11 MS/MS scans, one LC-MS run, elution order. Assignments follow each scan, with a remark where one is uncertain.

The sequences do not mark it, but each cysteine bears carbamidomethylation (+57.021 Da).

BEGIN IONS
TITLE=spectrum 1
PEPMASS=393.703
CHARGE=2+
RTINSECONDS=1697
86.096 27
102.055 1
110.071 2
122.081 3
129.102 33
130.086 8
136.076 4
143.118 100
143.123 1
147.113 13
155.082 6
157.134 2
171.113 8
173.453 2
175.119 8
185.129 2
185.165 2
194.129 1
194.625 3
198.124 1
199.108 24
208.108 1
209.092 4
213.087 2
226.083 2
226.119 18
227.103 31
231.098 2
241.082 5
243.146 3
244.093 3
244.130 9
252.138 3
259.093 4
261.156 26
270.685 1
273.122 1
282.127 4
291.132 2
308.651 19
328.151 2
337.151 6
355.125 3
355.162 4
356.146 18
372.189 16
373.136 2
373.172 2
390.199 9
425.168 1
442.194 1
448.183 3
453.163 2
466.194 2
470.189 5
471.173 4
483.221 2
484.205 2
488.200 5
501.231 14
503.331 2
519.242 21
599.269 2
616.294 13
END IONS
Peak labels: 147.113 is y1 +K, 261.156 is y2 +N, 390.199 is y3 +E, 519.242 is y4 +E, 616.294 is y5 +P, 308.651 is y5++, 171.113 is b2 +GI, 129.102 is y1-H2O, 130.086 is y1-NH3, 243.146 is y2-H2O, 244.130 is y2-NH3, 372.189 is y3-H2O, 373.172 is y3-NH3, 501.231 is y4-H2O, 599.269 is y5-NH3, 143.118 is a2, 199.108 is internal PE-CO, 209.092 is internal PE-H2O, 226.083 is internal EN-H2O, 227.103 is internal PE, 231.098 is internal EE-CO, 241.082 is internal EE-H2O, 244.093 is internal EN, 259.093 is internal EE, 355.125 is internal EEN-H2O, 356.146 is internal PEE, 373.136 is internal EEN, 470.189 is internal PEEN, 86.096 is immonium L/I, 102.055 is immonium E
Best hit: GIPEENK
Certainty: 90%
Could also be: n/a
Bond coverage: 5 of 6
Measured neutral mass: 785.391 Da

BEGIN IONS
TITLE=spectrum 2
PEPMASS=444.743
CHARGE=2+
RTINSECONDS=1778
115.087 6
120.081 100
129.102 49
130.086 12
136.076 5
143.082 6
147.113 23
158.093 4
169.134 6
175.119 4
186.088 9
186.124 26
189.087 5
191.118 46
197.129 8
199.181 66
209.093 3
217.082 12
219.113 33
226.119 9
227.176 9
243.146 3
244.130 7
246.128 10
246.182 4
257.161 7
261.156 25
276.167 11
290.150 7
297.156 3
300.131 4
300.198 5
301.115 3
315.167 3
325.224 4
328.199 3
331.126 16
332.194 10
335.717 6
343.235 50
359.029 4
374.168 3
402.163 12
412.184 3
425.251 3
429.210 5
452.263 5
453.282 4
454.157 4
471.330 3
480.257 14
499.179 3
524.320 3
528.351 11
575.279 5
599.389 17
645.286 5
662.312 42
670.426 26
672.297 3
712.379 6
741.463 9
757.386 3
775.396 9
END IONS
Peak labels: 147.113 is y1 +K, 261.156 is y2 +N, 332.194 is y3 +A, 575.279 is y5 +EN, 662.312 is y6 +S, 775.396 is y7 +L, 227.176 is b2 +LL, 129.102 is y1-H2O, 130.086 is y1-NH3, 243.146 is y2-H2O, 244.130 is y2-NH3, 315.167 is y3-NH3, 429.210 is y4-NH3, 645.286 is y6-NH3, 757.386 is y7-H2O, 199.181 is a2, 300.131 is internal NAN, 331.126 is internal SEN, 402.163 is internal SENA
Best hit: LLSENANK
Certainty: 95%
Could also be: n/a
Bond coverage: 6 of 7
Measured neutral mass: 887.471 Da
Likely interfering peptide: FAAAGKPVK [z=2] - 219.113 is b2, 246.182 is y2, 290.150 is b3, 343.235 is y3, 471.330 is y4, 528.351 is y5, 599.389 is y6, 670.426 is y7, 741.463 is y8

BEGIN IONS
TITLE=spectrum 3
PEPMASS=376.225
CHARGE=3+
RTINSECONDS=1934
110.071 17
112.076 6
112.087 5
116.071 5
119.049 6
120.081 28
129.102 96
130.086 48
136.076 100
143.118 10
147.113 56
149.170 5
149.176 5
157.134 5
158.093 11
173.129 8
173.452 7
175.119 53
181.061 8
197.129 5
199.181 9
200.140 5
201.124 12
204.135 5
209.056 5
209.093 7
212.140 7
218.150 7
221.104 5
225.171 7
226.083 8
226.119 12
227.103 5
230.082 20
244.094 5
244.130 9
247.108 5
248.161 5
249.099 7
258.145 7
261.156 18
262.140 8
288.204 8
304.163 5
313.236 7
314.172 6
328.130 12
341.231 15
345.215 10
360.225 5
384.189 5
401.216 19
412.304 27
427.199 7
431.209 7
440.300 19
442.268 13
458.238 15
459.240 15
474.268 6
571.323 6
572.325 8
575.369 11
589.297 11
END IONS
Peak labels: 175.119 is y1 +R, 304.163 is y2 +E, 401.216 is y3 +P, 158.093 is y1-NH3, 384.189 is y3-NH3, 112.087 is immonium R-NH3
Best hit: KLENLKPER
Certainty: 30%
Could also be: n/a
Measured neutral mass: 1125.653 Da

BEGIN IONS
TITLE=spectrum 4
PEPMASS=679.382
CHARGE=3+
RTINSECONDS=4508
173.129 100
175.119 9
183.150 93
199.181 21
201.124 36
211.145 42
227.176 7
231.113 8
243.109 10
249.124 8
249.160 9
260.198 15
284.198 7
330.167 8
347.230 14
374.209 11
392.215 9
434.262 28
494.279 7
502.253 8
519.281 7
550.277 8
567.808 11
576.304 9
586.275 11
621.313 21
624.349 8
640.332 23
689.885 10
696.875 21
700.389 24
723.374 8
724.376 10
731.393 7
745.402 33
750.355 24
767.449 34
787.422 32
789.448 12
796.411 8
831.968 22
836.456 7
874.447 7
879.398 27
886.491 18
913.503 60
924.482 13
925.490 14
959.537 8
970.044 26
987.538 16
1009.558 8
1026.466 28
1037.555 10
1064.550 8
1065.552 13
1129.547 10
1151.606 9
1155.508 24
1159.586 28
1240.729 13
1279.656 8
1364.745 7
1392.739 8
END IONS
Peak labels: none made
Best hit: not identified
Measured neutral mass: 2035.124 Da
Part of the spectrum fits: SIEFEEANNFR [z=2] - 175.119 is y1, 201.124 is b2, 330.167 is b3, 550.277 is y4, 621.313 is y5, 750.355 is y6, 879.398 is y7, 1026.466 is y8, 1155.508 is y9

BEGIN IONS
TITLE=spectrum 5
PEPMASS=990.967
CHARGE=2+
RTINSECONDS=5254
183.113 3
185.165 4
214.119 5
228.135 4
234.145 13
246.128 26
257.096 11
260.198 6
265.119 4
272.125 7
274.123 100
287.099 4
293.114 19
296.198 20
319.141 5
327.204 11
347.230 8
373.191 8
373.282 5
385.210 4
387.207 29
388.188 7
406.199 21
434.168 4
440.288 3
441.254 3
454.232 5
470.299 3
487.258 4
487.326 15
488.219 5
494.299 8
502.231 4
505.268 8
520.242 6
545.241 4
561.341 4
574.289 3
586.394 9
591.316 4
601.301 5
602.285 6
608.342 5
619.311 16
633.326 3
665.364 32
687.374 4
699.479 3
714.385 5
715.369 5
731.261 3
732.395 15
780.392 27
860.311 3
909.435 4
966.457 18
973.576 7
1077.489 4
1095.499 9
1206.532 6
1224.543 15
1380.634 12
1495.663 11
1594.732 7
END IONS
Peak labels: none made
Best hit: no peptide assigned
Measured neutral mass: 1979.919 Da

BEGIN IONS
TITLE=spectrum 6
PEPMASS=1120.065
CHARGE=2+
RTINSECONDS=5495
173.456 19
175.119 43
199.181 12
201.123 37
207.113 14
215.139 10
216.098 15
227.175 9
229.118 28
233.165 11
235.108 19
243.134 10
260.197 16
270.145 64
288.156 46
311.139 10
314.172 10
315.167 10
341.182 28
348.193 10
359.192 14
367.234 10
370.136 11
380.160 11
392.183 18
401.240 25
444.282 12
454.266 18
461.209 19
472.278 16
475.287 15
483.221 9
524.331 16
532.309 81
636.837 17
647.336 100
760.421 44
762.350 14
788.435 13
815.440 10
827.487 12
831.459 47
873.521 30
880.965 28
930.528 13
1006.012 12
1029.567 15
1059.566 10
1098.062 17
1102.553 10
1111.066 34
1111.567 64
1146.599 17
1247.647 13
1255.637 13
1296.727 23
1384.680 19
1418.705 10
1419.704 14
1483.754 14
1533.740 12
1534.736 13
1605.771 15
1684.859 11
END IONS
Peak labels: none made
Best hit: unidentified
Measured neutral mass: 2238.115 Da

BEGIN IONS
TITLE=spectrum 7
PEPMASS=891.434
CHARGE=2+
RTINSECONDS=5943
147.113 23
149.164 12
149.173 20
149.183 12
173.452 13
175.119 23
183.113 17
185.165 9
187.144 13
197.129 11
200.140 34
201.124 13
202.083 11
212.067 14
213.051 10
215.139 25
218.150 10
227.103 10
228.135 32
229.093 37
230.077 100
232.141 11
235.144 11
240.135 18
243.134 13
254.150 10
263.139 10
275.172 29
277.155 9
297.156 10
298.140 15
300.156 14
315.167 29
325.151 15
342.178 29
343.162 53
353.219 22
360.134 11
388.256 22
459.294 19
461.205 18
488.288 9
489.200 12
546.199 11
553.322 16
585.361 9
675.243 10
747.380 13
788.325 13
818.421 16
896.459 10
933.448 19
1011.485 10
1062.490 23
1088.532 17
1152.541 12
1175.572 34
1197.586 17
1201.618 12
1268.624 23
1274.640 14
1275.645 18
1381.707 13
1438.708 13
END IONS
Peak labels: none made
Best hit: no peptide assigned
Measured neutral mass: 1780.853 Da

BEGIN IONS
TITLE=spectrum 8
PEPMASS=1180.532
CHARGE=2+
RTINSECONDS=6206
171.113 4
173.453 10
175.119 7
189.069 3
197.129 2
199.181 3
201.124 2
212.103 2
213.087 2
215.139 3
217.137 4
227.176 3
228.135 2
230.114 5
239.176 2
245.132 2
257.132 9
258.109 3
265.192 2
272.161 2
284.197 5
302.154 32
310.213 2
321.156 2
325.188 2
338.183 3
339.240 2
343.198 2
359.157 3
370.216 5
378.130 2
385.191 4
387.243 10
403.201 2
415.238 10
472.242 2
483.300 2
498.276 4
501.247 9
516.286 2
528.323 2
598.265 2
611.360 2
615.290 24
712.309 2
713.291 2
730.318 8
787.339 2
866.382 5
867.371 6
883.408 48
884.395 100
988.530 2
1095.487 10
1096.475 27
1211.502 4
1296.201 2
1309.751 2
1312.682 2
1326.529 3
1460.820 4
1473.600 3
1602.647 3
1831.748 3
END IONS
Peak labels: none made
Best hit: no reliable match
Measured neutral mass: 2359.049 Da
Part of the spectrum fits: IGMILTQEFDDPDPGNNYYR [z=2] - 171.113 is b2, 175.119 is y1, 302.154 is b3, 338.183 is y2, 415.238 is b4, 501.247 is y3, 528.323 is b5, 615.290 is y4, 883.408 is y7, 1095.487 is y9

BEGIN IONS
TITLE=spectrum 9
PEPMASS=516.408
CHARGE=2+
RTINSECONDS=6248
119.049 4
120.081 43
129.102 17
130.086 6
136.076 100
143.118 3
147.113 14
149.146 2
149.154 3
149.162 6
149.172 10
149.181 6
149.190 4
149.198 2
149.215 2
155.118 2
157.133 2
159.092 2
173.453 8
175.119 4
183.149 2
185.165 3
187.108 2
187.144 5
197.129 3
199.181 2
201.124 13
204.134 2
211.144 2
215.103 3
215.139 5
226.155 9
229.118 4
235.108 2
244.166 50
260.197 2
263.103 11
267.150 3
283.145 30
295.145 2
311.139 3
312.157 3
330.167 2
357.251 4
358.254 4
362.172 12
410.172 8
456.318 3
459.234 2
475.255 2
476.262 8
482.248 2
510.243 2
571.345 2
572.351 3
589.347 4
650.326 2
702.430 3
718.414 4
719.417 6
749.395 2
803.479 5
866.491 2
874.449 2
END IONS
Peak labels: none made
Best hit: no confident match
Measured neutral mass: 1030.801 Da

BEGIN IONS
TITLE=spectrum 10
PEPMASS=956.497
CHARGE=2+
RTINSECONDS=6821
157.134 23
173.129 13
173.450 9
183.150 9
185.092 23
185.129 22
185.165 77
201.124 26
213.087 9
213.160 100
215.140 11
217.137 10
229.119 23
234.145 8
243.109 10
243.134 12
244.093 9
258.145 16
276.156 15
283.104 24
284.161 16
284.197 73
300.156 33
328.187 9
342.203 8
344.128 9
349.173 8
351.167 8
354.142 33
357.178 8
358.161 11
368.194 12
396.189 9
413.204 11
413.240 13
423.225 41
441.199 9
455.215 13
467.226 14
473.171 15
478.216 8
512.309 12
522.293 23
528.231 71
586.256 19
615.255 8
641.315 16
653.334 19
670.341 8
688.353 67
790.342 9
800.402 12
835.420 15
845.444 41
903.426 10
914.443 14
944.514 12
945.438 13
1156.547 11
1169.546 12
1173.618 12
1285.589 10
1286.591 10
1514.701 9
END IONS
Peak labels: none made
Best hit: no reliable match
Measured neutral mass: 1910.979 Da
Part of the spectrum fits: VIAIDIENQNFMVFEK [z=2] - 213.160 is b2, 276.156 is y2, 284.197 is b3, 423.225 is y3, 512.309 is b5, 522.293 is y4, 653.334 is y5, 800.402 is y6, 914.443 is y7, 1156.547 is y9, 1285.589 is y10

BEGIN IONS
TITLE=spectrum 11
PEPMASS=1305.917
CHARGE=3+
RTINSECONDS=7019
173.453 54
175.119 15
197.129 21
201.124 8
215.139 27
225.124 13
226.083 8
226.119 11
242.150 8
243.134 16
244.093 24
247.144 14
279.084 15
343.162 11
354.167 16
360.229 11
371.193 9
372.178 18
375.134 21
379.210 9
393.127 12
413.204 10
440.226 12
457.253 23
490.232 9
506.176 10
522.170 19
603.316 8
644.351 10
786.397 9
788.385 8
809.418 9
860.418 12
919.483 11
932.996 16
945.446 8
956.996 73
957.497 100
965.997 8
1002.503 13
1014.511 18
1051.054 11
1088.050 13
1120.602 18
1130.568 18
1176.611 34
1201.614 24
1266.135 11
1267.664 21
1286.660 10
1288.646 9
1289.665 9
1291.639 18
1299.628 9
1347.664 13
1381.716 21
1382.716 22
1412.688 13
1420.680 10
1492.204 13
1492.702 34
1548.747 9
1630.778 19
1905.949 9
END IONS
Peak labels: none made
Best hit: not identified
Measured neutral mass: 3914.729 Da

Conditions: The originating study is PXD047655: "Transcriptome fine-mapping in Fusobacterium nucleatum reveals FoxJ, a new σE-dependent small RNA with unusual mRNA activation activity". Organism(s): Fusobacterium nucleatum subsp. nucleatum ATCC 23726. Recorded for this sample: strain: ATCC 23726; material: cells; genome: NZ_CP028109.1. Enzyme used for proteolysis: trypsin. Acquisition: HCD on Orbitrap Fusion.